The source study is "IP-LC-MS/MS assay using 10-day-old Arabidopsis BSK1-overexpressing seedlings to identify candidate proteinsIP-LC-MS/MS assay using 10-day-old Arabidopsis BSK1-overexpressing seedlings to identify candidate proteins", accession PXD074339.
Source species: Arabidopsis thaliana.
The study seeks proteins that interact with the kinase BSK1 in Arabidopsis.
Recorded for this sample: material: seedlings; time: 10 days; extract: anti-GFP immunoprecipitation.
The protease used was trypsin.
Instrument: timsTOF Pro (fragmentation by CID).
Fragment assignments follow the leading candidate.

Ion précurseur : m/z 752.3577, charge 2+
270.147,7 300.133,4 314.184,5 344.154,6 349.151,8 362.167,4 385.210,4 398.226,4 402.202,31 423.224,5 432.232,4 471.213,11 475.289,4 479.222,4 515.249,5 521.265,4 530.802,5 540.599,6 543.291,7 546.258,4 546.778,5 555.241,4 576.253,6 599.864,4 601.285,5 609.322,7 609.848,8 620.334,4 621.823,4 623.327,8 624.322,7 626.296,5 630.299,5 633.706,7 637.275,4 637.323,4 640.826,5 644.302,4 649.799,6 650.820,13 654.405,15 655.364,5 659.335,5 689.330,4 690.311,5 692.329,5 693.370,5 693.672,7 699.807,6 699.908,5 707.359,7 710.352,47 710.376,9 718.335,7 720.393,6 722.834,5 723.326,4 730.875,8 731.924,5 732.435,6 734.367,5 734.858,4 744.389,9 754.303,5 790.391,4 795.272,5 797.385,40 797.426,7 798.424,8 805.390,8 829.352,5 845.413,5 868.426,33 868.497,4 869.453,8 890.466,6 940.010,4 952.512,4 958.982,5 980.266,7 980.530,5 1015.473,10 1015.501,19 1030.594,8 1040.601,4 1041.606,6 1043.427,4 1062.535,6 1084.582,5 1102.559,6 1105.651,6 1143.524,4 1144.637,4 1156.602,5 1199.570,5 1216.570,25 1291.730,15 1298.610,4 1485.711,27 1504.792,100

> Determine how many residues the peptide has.
It contains 14 residues.

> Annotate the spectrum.
- b3-H2O, 270.147
- internal NSF, 349.151
- b4, 402.202
- b7-H2O, 689.330
- b7-NH3, 690.311
- y6, 710.352
- y7, 797.385
- y8, 868.426
- y9, 1015.501
- y11, 1216.570
- y12-NH3, 1298.610

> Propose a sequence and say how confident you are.
#1 STVNSFASSEATFR (prob. 99%)